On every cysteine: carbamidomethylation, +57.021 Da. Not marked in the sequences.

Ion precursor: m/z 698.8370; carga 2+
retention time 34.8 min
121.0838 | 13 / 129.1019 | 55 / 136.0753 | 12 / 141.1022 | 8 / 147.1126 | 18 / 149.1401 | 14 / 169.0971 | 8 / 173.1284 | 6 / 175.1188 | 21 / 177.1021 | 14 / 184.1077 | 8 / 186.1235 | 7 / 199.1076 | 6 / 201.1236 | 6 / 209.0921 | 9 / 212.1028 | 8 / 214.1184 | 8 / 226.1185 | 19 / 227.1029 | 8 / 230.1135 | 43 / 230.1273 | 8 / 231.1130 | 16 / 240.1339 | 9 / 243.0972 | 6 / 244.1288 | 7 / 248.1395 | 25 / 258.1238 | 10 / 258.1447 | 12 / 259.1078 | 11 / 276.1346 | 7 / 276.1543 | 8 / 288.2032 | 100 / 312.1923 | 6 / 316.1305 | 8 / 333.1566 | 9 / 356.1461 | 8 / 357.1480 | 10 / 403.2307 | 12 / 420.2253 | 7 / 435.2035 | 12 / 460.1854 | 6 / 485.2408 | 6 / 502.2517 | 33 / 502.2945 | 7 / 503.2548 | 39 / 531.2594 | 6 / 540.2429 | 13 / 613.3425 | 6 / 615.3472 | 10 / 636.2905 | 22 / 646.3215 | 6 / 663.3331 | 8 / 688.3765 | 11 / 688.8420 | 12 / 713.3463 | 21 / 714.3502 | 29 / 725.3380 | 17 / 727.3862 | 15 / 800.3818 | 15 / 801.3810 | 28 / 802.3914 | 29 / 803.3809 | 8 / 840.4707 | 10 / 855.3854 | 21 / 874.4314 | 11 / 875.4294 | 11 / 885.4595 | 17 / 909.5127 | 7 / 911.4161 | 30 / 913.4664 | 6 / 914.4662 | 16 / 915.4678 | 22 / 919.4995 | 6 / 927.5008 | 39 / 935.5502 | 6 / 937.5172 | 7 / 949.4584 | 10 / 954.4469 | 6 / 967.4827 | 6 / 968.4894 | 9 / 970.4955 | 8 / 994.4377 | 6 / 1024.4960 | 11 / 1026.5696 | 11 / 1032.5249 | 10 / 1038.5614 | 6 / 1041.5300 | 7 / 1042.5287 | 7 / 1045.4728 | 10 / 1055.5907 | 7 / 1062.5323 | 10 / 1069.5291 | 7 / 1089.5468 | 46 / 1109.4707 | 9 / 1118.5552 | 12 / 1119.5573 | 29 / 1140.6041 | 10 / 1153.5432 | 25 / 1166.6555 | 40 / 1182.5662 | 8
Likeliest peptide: DKGFM(+15.99)NWVDLR
ID confidence: near certain
Theoretical neutral mass: 1395.6605 Da
Explained intensity: 22%
Bonds covered: 7 of 10
Protein match: Aspartate--tRNA ligase (aspS, A5FKJ2)
Location: 30-40
Precursor neutral mass: 1395.659 Da
Residues whose order the peaks leave open: D1-K2, G3-F4, M5-N6
Matched peaks: [(175.12, "y1"), (288.20, "y2"), (403.23, "y3"), (502.29, "y4"), (688.38, "y5"), (949.46, "y7"), (1153.54, "y9"), (244.13, "b2"), (994.44, "b8"), (1109.47, "b9"), (885.46, "y7-CH4SO"), (1032.52, "y8-CH4SO"), (1089.55, "y9-CH4SO"), (226.12, "b2-H2O"), (227.10, "b2-NH3"), (531.26, "b5-CH4SO"), (1045.47, "b9-CH4SO")]

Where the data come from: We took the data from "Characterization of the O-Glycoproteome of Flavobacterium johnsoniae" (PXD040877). Taxonomy: Flavobacterium johnsoniae UW101. Sample details: strain: UW101; extract: SDS-PAGE gel bands, trypsin digest. Digestion enzyme: trypsin. Instrument used: Orbitrap Fusion Lumos.